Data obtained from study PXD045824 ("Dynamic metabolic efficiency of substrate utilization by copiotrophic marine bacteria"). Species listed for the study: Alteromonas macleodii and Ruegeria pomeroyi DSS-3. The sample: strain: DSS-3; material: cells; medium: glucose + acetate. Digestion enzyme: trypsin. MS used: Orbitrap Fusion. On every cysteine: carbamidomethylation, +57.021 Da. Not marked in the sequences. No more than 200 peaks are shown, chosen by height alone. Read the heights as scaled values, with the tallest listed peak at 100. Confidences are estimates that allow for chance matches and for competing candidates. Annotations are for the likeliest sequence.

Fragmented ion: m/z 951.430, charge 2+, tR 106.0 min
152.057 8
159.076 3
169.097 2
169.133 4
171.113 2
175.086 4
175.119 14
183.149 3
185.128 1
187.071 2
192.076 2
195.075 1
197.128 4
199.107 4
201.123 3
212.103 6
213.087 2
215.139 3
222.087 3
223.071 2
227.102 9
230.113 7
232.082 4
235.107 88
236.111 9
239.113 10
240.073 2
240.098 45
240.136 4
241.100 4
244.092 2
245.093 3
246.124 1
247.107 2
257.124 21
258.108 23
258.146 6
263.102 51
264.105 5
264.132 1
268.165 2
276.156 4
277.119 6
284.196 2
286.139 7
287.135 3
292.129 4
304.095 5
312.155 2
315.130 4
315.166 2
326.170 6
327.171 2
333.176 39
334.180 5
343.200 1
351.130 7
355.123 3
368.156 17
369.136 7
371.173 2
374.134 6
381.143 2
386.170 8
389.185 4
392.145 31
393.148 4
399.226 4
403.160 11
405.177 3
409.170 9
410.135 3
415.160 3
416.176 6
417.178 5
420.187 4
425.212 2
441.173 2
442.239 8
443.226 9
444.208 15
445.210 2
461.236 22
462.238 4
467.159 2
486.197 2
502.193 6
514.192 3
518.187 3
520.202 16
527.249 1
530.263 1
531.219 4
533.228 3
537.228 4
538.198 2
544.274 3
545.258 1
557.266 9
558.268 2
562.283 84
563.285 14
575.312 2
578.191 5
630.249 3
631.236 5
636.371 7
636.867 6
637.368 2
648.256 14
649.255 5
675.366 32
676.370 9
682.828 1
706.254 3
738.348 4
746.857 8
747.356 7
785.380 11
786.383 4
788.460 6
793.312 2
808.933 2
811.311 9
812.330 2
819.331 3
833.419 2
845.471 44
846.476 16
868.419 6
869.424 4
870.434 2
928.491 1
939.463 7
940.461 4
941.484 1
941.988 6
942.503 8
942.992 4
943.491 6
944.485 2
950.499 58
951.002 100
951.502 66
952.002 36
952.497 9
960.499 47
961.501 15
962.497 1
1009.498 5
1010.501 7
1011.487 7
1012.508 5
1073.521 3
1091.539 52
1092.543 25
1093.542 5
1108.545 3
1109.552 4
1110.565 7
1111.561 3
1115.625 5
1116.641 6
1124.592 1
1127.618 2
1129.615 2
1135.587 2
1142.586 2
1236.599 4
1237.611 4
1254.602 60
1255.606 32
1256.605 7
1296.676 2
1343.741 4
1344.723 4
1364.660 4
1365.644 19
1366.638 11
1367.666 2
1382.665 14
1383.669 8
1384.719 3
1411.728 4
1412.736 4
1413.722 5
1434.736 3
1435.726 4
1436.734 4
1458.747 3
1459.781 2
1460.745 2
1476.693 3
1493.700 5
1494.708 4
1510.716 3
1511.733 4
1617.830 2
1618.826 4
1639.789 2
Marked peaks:
276.156 → y2 +EK
333.176 → y3 +G
461.236 → y4 +Q
562.283 → y5 +T
675.366 → y6 +I
845.471 → y8 +GL
960.499 → y9 +D
1091.539 → y10 +M
1254.602 → y11 +Y
1382.665 → y12 +Q
1510.716 → y13 +Q
263.102 → b2 +DF
392.145 → b3 +E
520.202 → b4 +Q
648.256 → b5 +Q
258.146 → y2-18
315.166 → y3-18
443.226 → y4-18
444.208 → y4-17
544.274 → y5-18
545.258 → y5-17
1073.521 → y10-18
1236.599 → y11-18
1364.660 → y12-18
1365.644 → y12-17
682.828 → y12-18^2
1493.700 → y13-17
746.857 → y13-18^2
245.093 → b2-18
374.134 → b3-18
502.193 → b4-18
630.249 → b5-18
631.236 → b5-17
793.312 → b6-18
235.107 → a2
159.076 → GE-28 internal
171.113 → GL internal
187.071 → GE internal
197.128 → IT-18 internal
212.103 → TQ-18 internal
215.139 → IT internal
230.113 → TQ internal
240.098 → EQ-18 internal
257.124 → QQ internal
258.108 → EQ internal
264.132 → QY-28 internal
277.119 → FE internal
284.196 → GLI internal
286.139 → DGL internal
287.135 → TQG internal
292.129 → QY internal
304.095 → MDG internal
315.130 → QGE internal
343.200 → ITQ internal
368.156 → EQQ-18 internal
386.170 → EQQ internal
399.226 → DGLI internal
405.177 → FEQ internal
410.135 → YMD internal
416.176 → TQGE internal
417.178 → MDGL internal
420.187 → QQY internal
467.159 → YMDG internal
538.198 → QYMD internal
236.111 → a2 13C
241.100 → EQ-18 internal 13C
264.105 → b2 13C
334.180 → y3 13C
393.148 → b3 13C
445.210 → y4-17 13C
462.238 → y4 13C
563.285 → y5 13C
649.255 → b5 13C
676.370 → y6 13C
747.356 → y13-18^2 13C
846.476 → y8 13C
961.501 → y9 13C
962.497 → y9 13C2
1092.543 → y10 13C
1093.542 → y10 13C2
1237.611 → y11-18 13C
1255.606 → y11 13C
1256.605 → y11 13C2
1366.638 → y12-17 13C
1383.669 → y12 13C
1494.708 → y13-17 13C
ID: DFEQQYMDGLITQGEK
ID confidence: 0.99
Close rivals: none
Mods: none
Monoisotopic mass: 1900.8513 Da
Intensity explained: 61%
Bond coverage: 12 of 15
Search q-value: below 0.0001
Protein match: DNA-directed RNA polymerase subunit beta' (rpoC, Q5LMQ6)
Precursor neutral mass: 1900.845 Da
Stretches of unproven order: D1-F2, G9-L10, E15-K16
Probable second peptide in the scan: RAVDDLDLGPLVGTAMTR, 2+, precursor 950.50. Ions: y1 175.119, b4 442.239, b5 557.266, b7 785.380, y11 1115.625, y13 1343.741